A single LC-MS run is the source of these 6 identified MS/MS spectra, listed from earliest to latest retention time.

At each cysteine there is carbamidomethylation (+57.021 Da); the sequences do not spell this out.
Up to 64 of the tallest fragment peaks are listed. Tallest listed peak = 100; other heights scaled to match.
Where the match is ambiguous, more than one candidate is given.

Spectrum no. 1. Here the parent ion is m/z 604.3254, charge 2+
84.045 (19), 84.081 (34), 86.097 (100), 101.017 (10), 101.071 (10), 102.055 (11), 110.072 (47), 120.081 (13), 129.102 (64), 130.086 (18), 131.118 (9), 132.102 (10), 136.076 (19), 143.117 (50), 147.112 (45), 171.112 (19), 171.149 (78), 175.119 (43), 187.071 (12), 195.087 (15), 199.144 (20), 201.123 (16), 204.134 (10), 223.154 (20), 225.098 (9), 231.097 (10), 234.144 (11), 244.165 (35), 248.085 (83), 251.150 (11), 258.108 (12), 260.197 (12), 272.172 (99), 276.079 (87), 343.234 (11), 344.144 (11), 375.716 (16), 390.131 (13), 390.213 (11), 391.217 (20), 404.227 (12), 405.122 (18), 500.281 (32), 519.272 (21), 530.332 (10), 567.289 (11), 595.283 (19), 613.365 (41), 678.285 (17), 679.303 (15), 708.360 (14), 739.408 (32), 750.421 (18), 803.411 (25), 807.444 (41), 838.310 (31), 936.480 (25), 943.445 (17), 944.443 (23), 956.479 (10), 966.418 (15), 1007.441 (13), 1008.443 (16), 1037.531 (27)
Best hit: GITEGHIVEPR (99%)
Ions assigned: 86.097 = L/I immonium, 272.172 = y2, 143.117 = a2, 110.072 = H immonium, 175.119 = y1, 807.444 = b8, 613.365 = y5, 244.165 = a3, 500.281 = y4, 1037.531 = y9, 936.480 = b9, 519.272 = y9++, 84.045 = E-H2O immonium, 595.283 = b6, 171.112 = b2, 750.421 = y6, 375.716 = y6++, 708.360 = b7, 404.227 = b8++, 102.055 = E immonium, 567.289 = a6

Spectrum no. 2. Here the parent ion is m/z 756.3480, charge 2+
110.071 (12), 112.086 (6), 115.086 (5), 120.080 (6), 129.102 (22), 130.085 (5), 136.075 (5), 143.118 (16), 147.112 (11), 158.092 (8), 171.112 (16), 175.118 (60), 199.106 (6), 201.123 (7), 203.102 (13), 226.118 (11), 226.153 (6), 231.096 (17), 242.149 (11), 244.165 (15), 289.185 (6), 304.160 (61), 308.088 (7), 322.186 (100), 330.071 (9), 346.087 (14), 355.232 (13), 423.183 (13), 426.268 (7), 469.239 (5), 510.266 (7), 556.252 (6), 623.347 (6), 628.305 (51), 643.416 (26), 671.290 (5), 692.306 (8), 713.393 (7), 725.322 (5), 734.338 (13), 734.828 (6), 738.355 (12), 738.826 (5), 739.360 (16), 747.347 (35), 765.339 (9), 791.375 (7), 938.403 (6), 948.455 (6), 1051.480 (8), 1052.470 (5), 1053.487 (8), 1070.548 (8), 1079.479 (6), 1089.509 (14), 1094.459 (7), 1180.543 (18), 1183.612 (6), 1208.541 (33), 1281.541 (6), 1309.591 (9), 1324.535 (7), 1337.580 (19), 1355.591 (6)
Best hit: TETELM[+15.9949]VEDTAEK (90%)
Ions assigned: 129.102 = y1-H2O, 1180.543 = y10, 231.096 = b2, 203.102 = a2, 147.112 = y1, 1051.480 = y9, 692.306 = y6, 791.375 = y7, 556.252 = b5-H2O, 938.403 = y8, 130.085 = y1-NH3

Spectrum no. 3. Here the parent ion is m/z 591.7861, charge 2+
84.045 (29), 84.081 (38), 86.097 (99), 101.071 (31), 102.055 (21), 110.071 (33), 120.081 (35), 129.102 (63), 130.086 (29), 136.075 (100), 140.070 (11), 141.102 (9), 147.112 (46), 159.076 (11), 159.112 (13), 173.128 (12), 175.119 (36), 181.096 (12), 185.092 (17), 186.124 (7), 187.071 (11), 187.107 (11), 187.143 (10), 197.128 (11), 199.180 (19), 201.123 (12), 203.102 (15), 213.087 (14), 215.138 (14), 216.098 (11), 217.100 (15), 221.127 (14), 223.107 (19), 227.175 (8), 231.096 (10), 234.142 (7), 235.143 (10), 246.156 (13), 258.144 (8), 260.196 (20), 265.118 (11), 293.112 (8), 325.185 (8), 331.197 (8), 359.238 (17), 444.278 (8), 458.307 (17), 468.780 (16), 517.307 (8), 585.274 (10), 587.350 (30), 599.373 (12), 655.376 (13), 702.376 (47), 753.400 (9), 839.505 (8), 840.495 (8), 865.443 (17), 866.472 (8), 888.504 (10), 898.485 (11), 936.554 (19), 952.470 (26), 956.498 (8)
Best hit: ETSYDEVLAR (99%)
Ions assigned: 136.075 = Y immonium, 86.097 = L/I immonium, 702.376 = y6, 175.119 = y1, 587.350 = y5, 84.045 = E-H2O immonium, 952.470 = y8, 102.055 = a1, 865.443 = y7, 458.307 = y4, 359.238 = y3, 203.102 = a2, 213.087 = b2-H2O, 246.156 = y2, 231.096 = b2

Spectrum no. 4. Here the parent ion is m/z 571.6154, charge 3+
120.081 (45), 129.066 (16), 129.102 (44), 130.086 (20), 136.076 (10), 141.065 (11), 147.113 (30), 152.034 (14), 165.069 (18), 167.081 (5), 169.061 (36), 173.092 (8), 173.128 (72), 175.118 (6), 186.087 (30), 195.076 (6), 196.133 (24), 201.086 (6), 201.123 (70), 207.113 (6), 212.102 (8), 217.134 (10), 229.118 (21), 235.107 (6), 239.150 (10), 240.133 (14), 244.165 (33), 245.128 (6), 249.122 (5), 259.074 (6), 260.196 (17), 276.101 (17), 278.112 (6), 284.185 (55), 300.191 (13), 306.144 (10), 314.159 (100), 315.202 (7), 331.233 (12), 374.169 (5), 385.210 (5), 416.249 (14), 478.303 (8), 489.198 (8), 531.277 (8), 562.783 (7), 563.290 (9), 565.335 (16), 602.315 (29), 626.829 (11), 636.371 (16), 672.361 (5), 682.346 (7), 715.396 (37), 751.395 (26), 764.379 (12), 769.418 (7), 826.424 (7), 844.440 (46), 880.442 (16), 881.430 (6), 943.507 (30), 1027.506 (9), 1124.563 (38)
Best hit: GQM[+15.9949]QKPFEDASFALK (99%)
Ions assigned: 120.081 = F immonium, 129.102 = y1-H2O, 1124.563 = y10, 169.061 = b2-NH3, 186.087 = b2, 147.113 = y1, 751.395 = y7, 130.086 = y1-NH3, 260.196 = y2, 565.335 = y5, 636.371 = y6, 880.442 = y8, 331.233 = y3, 764.379 = y13++, 626.829 = y11++, 306.144 = int ASF, 1027.506 = y9, 563.290 = y10++ isotope, 478.303 = y4, 489.198 = int PFED, 682.346 = y12-NH3++, 562.783 = y10++, 374.169 = int PFE
Probably mixed in: SLVEIADTAPK (2+), giving 201.123 = b2, 244.165 = y2, 300.191 = b3, 315.202 = y3, 416.249 = y4, 531.277 = y5, 602.315 = y6, 715.396 = y7, 844.440 = y8, 943.507 = y9

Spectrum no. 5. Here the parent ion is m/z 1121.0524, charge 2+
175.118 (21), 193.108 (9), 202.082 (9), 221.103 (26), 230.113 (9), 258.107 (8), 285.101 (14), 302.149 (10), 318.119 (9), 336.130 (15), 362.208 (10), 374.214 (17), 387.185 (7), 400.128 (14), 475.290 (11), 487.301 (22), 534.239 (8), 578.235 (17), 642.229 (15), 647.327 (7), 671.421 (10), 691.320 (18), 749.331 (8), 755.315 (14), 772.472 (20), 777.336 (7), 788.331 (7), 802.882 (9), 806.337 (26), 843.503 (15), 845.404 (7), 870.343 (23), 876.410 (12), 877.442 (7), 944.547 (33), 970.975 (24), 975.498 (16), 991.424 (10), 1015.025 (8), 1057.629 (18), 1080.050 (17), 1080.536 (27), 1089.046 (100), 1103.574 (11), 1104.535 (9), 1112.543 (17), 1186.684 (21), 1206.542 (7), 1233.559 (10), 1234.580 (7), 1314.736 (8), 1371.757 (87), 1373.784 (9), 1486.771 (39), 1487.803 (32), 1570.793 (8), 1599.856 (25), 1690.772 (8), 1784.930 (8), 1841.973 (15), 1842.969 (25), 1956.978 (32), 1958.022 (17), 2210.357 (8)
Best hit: HM[+15.9949]DGGQIDGQEITATAILAQR (99%)
Ions assigned: 1089.046 = precursor-CH4SO++, 1371.757 = y13, 1486.771 = y14, 944.547 = y9, 1956.978 = y19, 221.103 = b2-CH4SO, 806.337 = b8-CH4SO, 1599.856 = y15, 1842.969 = y18 isotope, 870.343 = b8, 487.301 = y4, 175.118 = y1, 1186.684 = y11, 772.472 = y7, 1057.629 = y10, 374.214 = y3, 578.235 = b6-CH4SO, 1112.543 = precursor-NH3++, 1841.973 = y18, 843.503 = y8, 336.130 = b3-CH4SO, 642.229 = b6, 285.101 = b2, 400.128 = b3, 755.315 = b7, 671.421 = y6, 991.424 = b10-CH4SO, 230.113 = int QE-CO, 258.107 = int QE, 1314.736 = y12, 1784.930 = y17, 777.336 = b15-NH3++

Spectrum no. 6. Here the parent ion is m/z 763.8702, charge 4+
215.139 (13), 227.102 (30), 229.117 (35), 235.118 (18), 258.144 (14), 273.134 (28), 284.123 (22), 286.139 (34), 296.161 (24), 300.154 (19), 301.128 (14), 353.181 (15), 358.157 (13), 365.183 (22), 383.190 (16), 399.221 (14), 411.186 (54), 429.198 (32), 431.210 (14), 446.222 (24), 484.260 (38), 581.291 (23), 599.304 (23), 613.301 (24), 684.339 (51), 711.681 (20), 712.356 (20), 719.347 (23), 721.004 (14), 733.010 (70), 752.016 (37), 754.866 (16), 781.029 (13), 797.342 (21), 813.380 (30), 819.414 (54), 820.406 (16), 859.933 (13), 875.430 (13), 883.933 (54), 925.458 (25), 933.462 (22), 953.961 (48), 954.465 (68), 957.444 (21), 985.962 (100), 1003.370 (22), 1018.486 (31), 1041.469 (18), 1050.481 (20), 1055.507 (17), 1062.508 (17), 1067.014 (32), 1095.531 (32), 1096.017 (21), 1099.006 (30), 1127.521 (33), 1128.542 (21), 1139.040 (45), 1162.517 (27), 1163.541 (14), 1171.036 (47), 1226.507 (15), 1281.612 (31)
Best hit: EALDLGISGPEGM[+15.9949]EISRPEELEAEATHR (99%)
Ions assigned: 985.962 = y17++, 733.010 = y19+++, 954.465 = y17-CH4SO++ isotope, 883.933 = y15++, 819.414 = y14++, 411.186 = b4-H2O, 684.339 = y6, 953.961 = y17-CH4SO++, 1171.036 = y21++, 1139.040 = y21-CH4SO++, 484.260 = y4, 752.016 = y20+++, 229.117 = int LD, 286.139 = int DLG, 1127.521 = y20++, 429.198 = b4, 1067.014 = y19-CH4SO++, 1018.486 = y18-CH4SO++, 1281.612 = y11, 227.102 = int PE, 813.380 = y7, 1099.006 = y19++, 1162.517 = y21-NH3++, 925.458 = y16-CH4SO++, 296.161 = b3-H2O, 613.301 = y5, 581.291 = b6-H2O, 719.347 = y12++, 599.304 = b6, 284.123 = int GPE, 957.444 = y16++, 1050.481 = y18++, 300.154 = int ALD, 1041.469 = y18-H2O++, 1055.507 = y9, 258.144 = int GIS, 399.221 = int LDLG, 781.029 = y21+++, 875.430 = y24+++

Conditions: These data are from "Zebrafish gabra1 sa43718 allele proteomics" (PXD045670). Sample: Danio rerio. Digestion: trypsin. MS used: Q Exactive.